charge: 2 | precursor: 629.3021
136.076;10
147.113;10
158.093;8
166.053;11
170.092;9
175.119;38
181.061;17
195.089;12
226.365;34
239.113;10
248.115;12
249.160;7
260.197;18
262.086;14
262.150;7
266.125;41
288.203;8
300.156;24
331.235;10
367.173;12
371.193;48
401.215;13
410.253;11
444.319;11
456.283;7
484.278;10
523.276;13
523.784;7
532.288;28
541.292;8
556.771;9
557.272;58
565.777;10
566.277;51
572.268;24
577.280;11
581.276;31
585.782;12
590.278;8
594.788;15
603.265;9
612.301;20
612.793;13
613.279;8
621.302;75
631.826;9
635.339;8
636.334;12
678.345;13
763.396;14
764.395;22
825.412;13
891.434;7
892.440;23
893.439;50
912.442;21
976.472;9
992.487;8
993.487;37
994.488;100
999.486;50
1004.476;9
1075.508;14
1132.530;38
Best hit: AGHTEQLQMSR (confidence 0.55) or something unlisted (confidence 0.45)
Peak identities: b3+ 266.125 | y1+ 175.119 | b4+ 367.173 | b3-H2O+ 248.115 | y1-NH3+ 158.093 | y8+ 992.487 | y7+ 891.434 | y2+ 262.150

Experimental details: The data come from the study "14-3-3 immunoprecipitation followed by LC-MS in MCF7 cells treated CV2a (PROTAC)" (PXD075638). The sample was taken from Homo sapiens. Pan-14-3-3 antibody immunoprecipitation from 1 mg lysate on protein A/G magnetic beads, on-bead trypsin digestion, C18 desalting; nanoLC C18 50 cm, 68 min gradient, Orbitrap Exploris 480, DDA HCD positive mode. Sample details: strain: MCF7; material: cells; extract: pan-14-3-3 immunoprecipitation. The protease here was trypsin. Peptides were fragmented with HCD and the spectra were recorded on Orbitrap Exploris 480.